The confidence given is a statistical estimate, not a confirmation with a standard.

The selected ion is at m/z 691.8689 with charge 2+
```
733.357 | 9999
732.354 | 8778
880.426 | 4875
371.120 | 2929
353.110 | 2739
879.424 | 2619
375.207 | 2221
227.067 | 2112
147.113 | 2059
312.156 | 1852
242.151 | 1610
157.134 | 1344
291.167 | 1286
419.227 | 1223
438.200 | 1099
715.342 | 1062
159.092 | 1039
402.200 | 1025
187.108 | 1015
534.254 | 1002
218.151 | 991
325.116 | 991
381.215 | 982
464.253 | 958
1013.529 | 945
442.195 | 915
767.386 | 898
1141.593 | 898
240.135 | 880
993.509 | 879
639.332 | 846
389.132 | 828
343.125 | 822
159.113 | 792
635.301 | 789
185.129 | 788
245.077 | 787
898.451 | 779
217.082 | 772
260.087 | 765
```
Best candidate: IQQSMVAHLPMK, probability 0.90
Theoretical neutral mass: 1381.7210 Da; Share of listed intensity explained: 11%; Bonds covered: 4 of 11; Species: Bombyx mori; Residues whose order the peaks leave open: I1-Q2, S4-L9, P10-M11
Fragment ions:
y1 147.11
b2 242.15
y3 375.21
y9 1013.53
y10 1141.59
Another precursor seems to contribute: EDGSLFPTDQSGK (2+), giving b2 245.08, y3 291.17, b4 389.13, y4 419.23, y5 534.25, y6 635.30, y7 732.35, y8 879.42

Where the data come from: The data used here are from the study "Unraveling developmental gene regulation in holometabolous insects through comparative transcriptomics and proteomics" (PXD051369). Sample source (organism): Bombyx mori. Sample details: material: whole animal; time: pupa, day 3 post-pupation; stage: pupa. Proteins were cut into peptides with trypsin. Instrument: Orbitrap Exploris 480; fragmentation: HCD.